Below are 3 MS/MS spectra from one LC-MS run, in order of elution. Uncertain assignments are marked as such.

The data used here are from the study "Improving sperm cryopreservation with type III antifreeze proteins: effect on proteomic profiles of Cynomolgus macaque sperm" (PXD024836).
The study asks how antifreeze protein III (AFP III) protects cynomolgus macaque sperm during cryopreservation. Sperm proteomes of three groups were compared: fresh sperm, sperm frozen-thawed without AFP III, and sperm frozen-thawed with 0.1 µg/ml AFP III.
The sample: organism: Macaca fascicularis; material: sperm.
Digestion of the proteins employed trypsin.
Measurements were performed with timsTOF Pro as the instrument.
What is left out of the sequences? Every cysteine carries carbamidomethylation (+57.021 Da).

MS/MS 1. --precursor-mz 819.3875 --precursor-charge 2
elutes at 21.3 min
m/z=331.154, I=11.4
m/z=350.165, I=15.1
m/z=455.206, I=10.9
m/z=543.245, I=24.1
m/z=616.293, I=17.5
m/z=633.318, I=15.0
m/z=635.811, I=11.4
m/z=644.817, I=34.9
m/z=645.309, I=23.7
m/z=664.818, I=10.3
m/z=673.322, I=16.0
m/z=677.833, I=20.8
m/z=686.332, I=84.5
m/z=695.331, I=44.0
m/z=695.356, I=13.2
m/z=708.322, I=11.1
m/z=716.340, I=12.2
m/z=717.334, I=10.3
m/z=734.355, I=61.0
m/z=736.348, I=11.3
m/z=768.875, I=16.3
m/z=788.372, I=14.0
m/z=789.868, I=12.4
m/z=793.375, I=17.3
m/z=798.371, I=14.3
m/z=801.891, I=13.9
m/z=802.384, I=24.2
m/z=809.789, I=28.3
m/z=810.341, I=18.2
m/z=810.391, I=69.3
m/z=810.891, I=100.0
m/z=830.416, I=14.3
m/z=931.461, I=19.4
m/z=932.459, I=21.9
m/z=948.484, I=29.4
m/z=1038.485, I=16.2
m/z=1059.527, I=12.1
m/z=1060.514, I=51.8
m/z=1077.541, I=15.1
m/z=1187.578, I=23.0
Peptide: TFTT[Dehydrated]QETITNAETAK
Est. probability: 55%
Close rivals: TFTTQE[Dehydrated]TITNAETAK (15%); TFTTQET[Dehydrated]ITNAETAK (5%)
Matched peaks under the best match: b3 (350.165); b5-H2O (543.245); y6-NH3 (616.293); y6 (633.318); y12-H2O(2+) (635.811); y12(2+) (644.817); y13-H2O(2+) (686.332); y13(2+) (695.356); y7-H2O (716.340); y7-NH3 (717.334); y7 (734.355); y14(2+) (768.875); precursor-H2O(2+) (810.391); precursor-NH3(2+) (810.891); y8-NH3 (830.416); y9-NH3 (931.461); y9-NH3 iso1 (932.459); y9 (948.484); y10-H2O (1059.527); y10-NH3 (1060.514); y10 (1077.541); y11-H2O (1187.578)

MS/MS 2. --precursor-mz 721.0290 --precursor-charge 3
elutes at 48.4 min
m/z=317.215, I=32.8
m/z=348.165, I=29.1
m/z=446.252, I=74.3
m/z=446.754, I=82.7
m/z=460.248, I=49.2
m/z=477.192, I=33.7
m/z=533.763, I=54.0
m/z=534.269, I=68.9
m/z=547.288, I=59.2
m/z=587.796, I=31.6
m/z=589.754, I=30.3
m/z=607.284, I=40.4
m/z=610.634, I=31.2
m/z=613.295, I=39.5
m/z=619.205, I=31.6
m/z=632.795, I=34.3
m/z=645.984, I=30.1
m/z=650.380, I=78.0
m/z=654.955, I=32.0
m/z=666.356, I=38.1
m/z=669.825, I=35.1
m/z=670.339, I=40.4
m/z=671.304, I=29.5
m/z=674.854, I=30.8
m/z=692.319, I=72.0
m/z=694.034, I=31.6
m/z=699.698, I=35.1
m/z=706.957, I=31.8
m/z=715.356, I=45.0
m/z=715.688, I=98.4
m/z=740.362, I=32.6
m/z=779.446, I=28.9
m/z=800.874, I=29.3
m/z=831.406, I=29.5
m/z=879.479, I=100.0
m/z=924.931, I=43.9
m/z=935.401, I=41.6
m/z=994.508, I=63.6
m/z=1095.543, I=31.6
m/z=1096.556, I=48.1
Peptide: NLHSITGT[Dehydrated]LM[Oxidation]TDTQFVSAVK
Est. probability: 15%
Close rivals: NLHS[Dehydrated]ITGTLM[Oxidation]TDTQFVSAVK (15%); NLHSIT[Dehydrated]GTLM[Oxidation]TDTQFVSAVK (5%)
Matched peaks under the best match: y3 (317.215); b3-NH3 (348.165); b9(2+) (460.248); internal LM[Oxidation]TD (477.192); b10(2+) (533.763); b10(2+) iso1 (534.269); b5-H2O (547.288); b12-H2O(2+) (632.795); y6 (650.380); b6 (666.356); y12-NH3(2+) (669.825); b13(2+) (692.319); precursor-CH4SO(3+) (699.698); precursor-NH3(3+) (715.356); precursor-NH3(3+) iso1 (715.688); y8 (879.479); y9 (994.508); y10 (1095.543)

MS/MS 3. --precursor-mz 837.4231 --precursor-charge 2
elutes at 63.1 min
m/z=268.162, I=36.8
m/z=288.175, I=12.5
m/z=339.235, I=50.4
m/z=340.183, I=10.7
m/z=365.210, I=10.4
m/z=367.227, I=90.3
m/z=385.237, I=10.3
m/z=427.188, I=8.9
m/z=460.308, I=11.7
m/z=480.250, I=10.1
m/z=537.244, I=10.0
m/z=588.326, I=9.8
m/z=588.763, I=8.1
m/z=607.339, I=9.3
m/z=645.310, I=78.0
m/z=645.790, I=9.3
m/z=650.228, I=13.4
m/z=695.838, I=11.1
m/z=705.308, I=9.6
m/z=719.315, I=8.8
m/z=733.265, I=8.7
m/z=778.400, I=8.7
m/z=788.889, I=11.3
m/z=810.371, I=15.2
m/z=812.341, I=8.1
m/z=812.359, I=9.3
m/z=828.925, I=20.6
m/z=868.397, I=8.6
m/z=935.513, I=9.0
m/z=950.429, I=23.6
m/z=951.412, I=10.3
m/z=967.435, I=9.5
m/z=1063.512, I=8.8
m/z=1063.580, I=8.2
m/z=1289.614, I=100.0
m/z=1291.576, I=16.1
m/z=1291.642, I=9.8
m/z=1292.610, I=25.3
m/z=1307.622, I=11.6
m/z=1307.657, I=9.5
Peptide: ALTVPELT[Dehydrated]QQMFDAK
Est. probability: 35%
Matched peaks: b3-H2O (268.162); internal PEL (340.183); b4-H2O (367.227); b4 (385.237); y4 (480.250); y11(2+) (645.310); precursor-NH3(2+) (828.925); b9 (935.513); y8 (950.429); y9 (1063.512); b10 (1063.580); y11 (1289.614)